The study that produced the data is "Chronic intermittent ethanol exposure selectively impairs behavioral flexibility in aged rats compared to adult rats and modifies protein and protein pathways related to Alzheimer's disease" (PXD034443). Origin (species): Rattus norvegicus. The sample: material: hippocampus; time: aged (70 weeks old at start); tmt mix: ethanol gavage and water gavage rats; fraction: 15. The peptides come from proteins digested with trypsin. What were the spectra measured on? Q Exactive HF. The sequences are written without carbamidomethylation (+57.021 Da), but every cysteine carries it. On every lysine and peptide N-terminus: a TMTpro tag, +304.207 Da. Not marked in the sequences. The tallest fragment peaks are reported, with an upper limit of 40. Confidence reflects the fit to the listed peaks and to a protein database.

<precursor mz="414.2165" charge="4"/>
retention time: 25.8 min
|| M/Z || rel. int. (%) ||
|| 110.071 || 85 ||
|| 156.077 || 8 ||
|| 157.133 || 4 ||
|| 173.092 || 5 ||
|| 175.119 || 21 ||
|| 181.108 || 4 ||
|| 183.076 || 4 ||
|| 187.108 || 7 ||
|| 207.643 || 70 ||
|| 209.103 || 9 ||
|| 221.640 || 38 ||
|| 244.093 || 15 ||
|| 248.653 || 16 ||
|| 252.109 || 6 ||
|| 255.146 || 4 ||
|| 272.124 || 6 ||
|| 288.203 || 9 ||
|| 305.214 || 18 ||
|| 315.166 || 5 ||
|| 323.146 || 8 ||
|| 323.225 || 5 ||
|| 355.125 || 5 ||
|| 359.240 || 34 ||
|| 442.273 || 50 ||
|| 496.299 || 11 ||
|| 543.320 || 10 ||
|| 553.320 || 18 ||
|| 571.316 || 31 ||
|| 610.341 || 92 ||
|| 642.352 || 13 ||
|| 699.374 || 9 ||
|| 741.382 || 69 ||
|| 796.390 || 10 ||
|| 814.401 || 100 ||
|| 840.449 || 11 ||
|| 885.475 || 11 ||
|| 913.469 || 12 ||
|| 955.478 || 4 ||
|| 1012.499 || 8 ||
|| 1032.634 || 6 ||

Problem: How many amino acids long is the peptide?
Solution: Residues: 13.

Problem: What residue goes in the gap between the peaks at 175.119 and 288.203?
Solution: The residue matching the gap of 113.084 is leucine or isoleucine (L/I), residue mass 113.084.

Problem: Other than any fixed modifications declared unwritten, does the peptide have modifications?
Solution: No, there is none to report.

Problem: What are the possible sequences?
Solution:
1) HEAGDVMGGHAIR: 99%

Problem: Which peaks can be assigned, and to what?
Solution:
814.401	b5
610.341	y6
110.071	imm H
741.382	y7
442.273	b1
221.640	b1^2+
359.240	y3
571.316	b2
175.119	y1
553.320	y5
305.214	cleaved tag
248.653	y4^2+
244.093	int AGD
642.352	b3
913.469	b6
496.299	y4
840.449	y8
885.475	a6
796.390	b5-H2O
543.320	a2
699.374	b4
209.103	int HA
288.203	y2
323.146	int GGHA
1012.499	y10
252.109	int GGH
272.124	int GDV
955.478	y9
181.108	int HA-CO

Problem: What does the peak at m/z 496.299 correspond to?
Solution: Identity of m/z 496.299: y4 - the last 4 residues (HAIR), charge 1+.

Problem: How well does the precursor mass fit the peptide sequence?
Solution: The calculated m/z is 414.2167, so the error is -0.5 ppm.